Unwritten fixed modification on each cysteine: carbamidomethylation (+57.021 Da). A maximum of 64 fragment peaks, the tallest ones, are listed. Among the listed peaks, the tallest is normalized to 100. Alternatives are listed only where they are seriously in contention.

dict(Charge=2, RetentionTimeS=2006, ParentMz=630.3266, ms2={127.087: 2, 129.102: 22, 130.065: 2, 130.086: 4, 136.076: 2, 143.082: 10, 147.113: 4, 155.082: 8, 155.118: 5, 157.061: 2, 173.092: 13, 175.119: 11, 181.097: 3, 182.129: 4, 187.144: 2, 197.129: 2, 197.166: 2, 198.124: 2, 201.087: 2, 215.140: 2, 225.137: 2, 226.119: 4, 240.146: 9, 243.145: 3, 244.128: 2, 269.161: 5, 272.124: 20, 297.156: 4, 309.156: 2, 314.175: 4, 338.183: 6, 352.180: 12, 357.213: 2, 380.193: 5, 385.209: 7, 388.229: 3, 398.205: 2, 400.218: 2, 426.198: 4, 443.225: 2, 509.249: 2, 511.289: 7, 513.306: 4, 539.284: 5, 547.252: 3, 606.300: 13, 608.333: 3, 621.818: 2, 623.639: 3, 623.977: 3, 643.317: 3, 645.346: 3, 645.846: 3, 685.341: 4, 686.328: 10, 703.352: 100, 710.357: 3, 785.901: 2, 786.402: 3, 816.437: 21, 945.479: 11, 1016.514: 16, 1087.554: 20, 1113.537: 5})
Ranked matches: unidentified
Measured neutral mass: 1258.639 Da

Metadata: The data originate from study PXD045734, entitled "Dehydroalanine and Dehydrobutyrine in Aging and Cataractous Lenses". Species of origin: Homo sapiens. Recorded for this sample: material: lens fiber cells; extract: urea-insoluble fraction; lens region: inner nucleus. Digested with trypsin. Instrument = Q Exactive; fragmentation = HCD.